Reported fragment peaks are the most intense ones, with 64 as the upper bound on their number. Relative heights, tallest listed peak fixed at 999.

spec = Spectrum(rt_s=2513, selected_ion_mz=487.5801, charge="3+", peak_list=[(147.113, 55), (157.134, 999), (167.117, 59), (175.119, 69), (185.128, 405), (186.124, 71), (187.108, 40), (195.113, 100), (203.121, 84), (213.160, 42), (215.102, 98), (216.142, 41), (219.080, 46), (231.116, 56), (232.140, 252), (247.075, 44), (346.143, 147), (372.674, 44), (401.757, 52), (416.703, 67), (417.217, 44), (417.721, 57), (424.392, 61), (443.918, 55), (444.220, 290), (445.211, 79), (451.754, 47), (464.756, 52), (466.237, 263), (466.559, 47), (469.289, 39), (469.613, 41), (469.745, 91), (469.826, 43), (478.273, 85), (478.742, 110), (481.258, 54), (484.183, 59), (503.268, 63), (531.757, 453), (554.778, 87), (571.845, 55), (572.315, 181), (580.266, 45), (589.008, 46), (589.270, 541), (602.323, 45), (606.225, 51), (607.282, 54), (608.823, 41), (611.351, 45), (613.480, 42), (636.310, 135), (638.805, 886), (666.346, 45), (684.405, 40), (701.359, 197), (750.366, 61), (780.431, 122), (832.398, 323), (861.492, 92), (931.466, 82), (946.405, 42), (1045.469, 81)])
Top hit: AIVDMVMEKPDGR
Estimated confidence: 0.99
Also possible: none
Modified residues: none
Theoretical neutral mass: 1459.7163 Da
Precursor mass error: +1.5 ppm
Protein: Eukaryotic translation initiation factor 3 subunit 7, putative (TGME49_317720, A0A125YUR1)
Position in protein: 550-562
Observed mass: 1459.718 Da
Stretches of unproven order: A1-I2, P10-D11
What each peak is: 157.134 is a2 | 638.805 is y11++ | 589.270 is y10++ | 531.757 is y9++ | 185.128 is b2 | 832.398 is y7 | 444.220 is y4 | 466.237 is y8++ | 232.140 is y2 | 701.359 is y6 | 572.315 is y5 | 346.143 is VDM internal | 215.102 is VD internal | 203.121 is MV-CO internal | 931.466 is y8 | 445.211 is VDMV internal | 175.119 is y1 | 416.703 is y7++ | 167.117 is b2-H2O | 231.116 is MV internal | 219.080 is DM-CO internal | 580.266 is y10-H2O++ | 247.075 is DM internal | 213.160 is IV internal | 187.108 is VD-CO internal

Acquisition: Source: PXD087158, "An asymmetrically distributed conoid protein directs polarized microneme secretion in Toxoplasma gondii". Taxonomy: Toxoplasma gondii ME49. Experimental condition: extract: streptavidin enrichment of biotinylated proteins, in-gel tryptic digest. Protease used: trypsin.